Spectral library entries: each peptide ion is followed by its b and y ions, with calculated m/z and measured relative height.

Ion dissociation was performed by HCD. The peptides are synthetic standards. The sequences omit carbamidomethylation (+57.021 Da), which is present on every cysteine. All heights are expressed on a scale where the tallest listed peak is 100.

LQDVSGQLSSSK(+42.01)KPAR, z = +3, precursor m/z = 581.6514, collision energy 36
175.119, 10 y1
242.150, 29 b2
321.208, 2 y5^2
343.209, 46 y3
357.177, 25 b3
408.240, 3 y7^2
451.756, 16 y8^2
471.304, 18 y4
508.298, 18 y9^2
572.328, 2 y10^2
600.838, 13 y11^2
641.409, 12 y5
644.354, 37 y12^2
693.889, 11 y13^2
728.441, 24 y6
751.402, 17 y14^2
815.473, 40 y7
902.505, 100 y8
1015.589, 50 y9
1143.648, 5 y10
1200.670, 13 y11
1287.702, 15 y12

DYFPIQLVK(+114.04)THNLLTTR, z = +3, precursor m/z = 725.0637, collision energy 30
175.119, 2 y1
276.167, 2 y2
279.098, 40 b2
377.214, 4 y3
426.166, 5 b3
427.746, 2 y7^2
478.270, 1 y8^2
490.298, 4 y4
523.219, 1 b4
599.339, 11 y9^2
603.382, 3 y5
648.873, 14 y10^2
705.415, 21 y11^2
717.425, 8 y6
769.444, 27 y12^2
825.986, 15 y13^2
854.484, 8 y7
874.513, 100 y14^2
948.047, 14 y15^2
955.532, 12 y8
1197.670, 10 y9
1296.738, 5 y10
1409.822, 3 y11

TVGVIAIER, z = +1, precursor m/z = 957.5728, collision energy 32
175.119, 100 y1
201.123, 10 b2
258.145, 32 b3
304.162, 8 y2
357.213, 50 b4
417.246, 10 y3
470.297, 16 b5
488.283, 15 y4
541.334, 23 b6
601.367, 10 y5
654.419, 6 b7
856.525, 5 y8

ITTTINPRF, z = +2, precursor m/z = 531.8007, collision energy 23
166.086, 10 y1
215.139, 41 b2
316.187, 2 b3
417.234, 6 b4
419.240, 13 y3
424.735, 24 y7^2
449.261, 6 b8^2
475.259, 10 y8^2
530.318, 4 b5
533.283, 38 y4
644.361, 3 b6
646.367, 26 y5
747.415, 27 y6
848.462, 100 y7
949.510, 23 y8

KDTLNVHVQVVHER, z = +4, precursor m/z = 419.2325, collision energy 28
175.119, 16 y1
221.114, 25 y3^2
244.129, 5 b2
270.648, 6 y4^2
304.162, 25 y2
320.182, 3 y5^2
335.186, 19 y8^3
345.177, 3 b3
368.209, 6 y9^3
384.212, 6 y6^2
404.719, 12 b7^2
406.223, 5 y10^3
433.746, 23 y7^2
441.220, 100 y3
443.918, 12 y11^3
454.253, 9 b8^2
458.261, 5 b4
477.600, 14 y12^3
502.275, 70 y8^2
515.943, 17 y13^3
518.283, 52 b9^2
540.289, 28 y4
551.809, 17 y9^2
567.817, 20 b10^2
572.304, 16 b5
608.831, 62 y10^2
617.351, 2 b11^2
639.357, 20 y5
665.373, 58 y11^2
671.372, 8 b6
715.897, 3 y12^2
750.402, 2 b13^2
767.416, 23 y6
808.431, 2 b7
866.484, 14 y7
907.500, 5 b8
1003.543, 3 y8

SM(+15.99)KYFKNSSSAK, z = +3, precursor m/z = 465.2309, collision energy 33
147.113, 100 y1
218.150, 56 y2
235.075, 30 b2
305.182, 27 y3
361.196, 11 y7^2
363.170, 7 b3
392.214, 36 y4
434.730, 12 y8^2
458.223, 4 b7^2
479.246, 69 y5
516.261, 23 y9^2
526.233, 17 b4
580.309, 37 y10^2
593.289, 93 y6
673.301, 11 b5
721.384, 29 y7
868.452, 26 y8
1031.516, 21 y9

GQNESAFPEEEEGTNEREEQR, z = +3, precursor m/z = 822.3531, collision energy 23
186.087, 17 b2
300.130, 5 b3
303.178, 2 y2
429.173, 7 b4
516.205, 2 b5
559.763, 2 y9^2
587.242, 4 b6
624.284, 2 y10^2
688.805, 2 y11^2
734.310, 5 b7
753.327, 2 y12^2
817.848, 2 y13^2
866.374, 100 y14^2
939.909, 50 y15^2
975.427, 33 y16^2
1018.943, 61 y17^2
1083.464, 17 y18^2
1118.518, 1 y9
1140.486, 39 y19^2

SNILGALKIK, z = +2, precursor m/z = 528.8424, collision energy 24
147.113, 12 y1
202.082, 100 b2
260.197, 9 y2
315.166, 91 b3
371.763, 2 y7^2
388.292, 5 y3
428.250, 15 b4
428.305, 23 y8^2
485.272, 2 b5
485.326, 7 y9^2
501.376, 5 y4
556.309, 3 b6
572.413, 7 y5
629.434, 76 y6
669.393, 2 b7
742.519, 57 y7
797.488, 1 b8
855.603, 14 y8
910.572, 6 b9

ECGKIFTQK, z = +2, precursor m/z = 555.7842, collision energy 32
147.113, 100 y1
275.171, 20 y2
290.081, 25 b2
347.102, 5 b3
376.219, 40 y3
411.248, 6 y7^2
491.263, 55 y8^2
523.287, 59 y4
588.281, 11 b5
636.372, 55 y5
735.349, 8 b6
764.466, 10 y6
821.488, 66 y7
836.397, 11 b7
964.456, 9 b8

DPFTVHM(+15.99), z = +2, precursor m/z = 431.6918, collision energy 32
166.053, 37 y1
213.087, 32 b2
303.112, 100 y2
360.155, 7 b3
374.178, 24 y6^2
402.181, 26 y3
461.203, 3 b4
503.228, 55 y4
650.297, 49 y5
747.349, 3 y6

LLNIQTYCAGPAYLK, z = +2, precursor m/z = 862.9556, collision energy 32
147.113, 9 y1
227.175, 53 b2
260.197, 15 y2
341.218, 100 b3
423.260, 14 y3
440.223, 3 y8^2
454.302, 13 b4
494.297, 2 y4
582.361, 2 b5
591.350, 31 y5
648.372, 45 y6
719.409, 27 y7
879.439, 33 y8
1042.503, 36 y9
1143.550, 57 y10
1271.609, 40 y11
1384.693, 13 y12
1498.736, 8 y13

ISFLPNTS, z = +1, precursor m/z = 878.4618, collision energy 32
201.123, 7 b2
207.098, 2 y2
321.140, 7 y3
348.192, 22 b3
418.193, 100 y4
461.276, 4 b4
531.277, 11 y5

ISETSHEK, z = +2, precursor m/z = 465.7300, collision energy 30
147.113, 9 y1
201.123, 17 b2
276.155, 4 y2
330.166, 2 b3
365.672, 1 y6^2
409.188, 13 y7^2
413.214, 7 y3
500.246, 8 y4
601.294, 22 y5
655.305, 3 b6
730.337, 38 y6
817.369, 100 y7

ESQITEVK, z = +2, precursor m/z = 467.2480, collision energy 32
147.113, 33 y1
217.082, 4 b2
246.181, 59 y2
345.140, 4 b3
375.224, 17 y3
476.271, 100 y4
589.356, 54 y5
717.414, 13 y6